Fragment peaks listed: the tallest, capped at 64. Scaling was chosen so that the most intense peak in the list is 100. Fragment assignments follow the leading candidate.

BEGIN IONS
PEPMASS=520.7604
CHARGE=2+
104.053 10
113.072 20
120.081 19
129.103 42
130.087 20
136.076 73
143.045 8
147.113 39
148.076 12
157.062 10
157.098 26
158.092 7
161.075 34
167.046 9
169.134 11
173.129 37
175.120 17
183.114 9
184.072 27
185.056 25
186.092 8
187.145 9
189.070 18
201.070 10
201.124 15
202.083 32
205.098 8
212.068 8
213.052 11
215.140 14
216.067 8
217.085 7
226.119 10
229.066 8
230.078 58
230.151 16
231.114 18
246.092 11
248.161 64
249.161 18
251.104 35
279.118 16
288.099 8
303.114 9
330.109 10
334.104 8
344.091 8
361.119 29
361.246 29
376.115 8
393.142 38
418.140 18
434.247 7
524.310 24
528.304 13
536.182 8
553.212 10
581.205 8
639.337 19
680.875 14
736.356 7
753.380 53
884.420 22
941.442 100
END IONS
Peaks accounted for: 147.113 -> y1 | 248.161 -> y2 | 361.246 -> y3 | 524.310 -> y4 | 639.337 -> y5 | 753.380 -> y6 | 884.420 -> y7 | 941.442 -> y8 | 157.098 -> b2 | 130.087 -> y1-17 | 230.151 -> y2-18 | 736.356 -> y6-17 | 129.103 -> a2 | 161.075 -> GM-28 internal | 187.145 -> LT-28 internal | 189.070 -> GM internal | 202.083 -> ND-28 internal | 215.140 -> LT internal | 230.078 -> ND internal | 246.092 -> MN internal | 303.114 -> GMN internal | 361.119 -> MND internal | 393.142 -> NDY internal | 418.140 -> GMND internal | 104.053 -> immonium M | 136.076 -> immonium Y
Putative peptide: VGMNDYLTK
Certainty: secure, 99%
PTMs: none | Theoretical neutral mass: 1039.5008 Da | Cleavages seen: 8 of 8 | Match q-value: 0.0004 | Species: Mytilus galloprovincialis

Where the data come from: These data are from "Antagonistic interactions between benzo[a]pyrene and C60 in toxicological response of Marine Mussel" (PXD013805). The sample under study is from Mytilus galloprovincialis. Sample details: material: digestive gland. Enzyme: trypsin. Mass spectrometer used: LTQ Orbitrap Velos.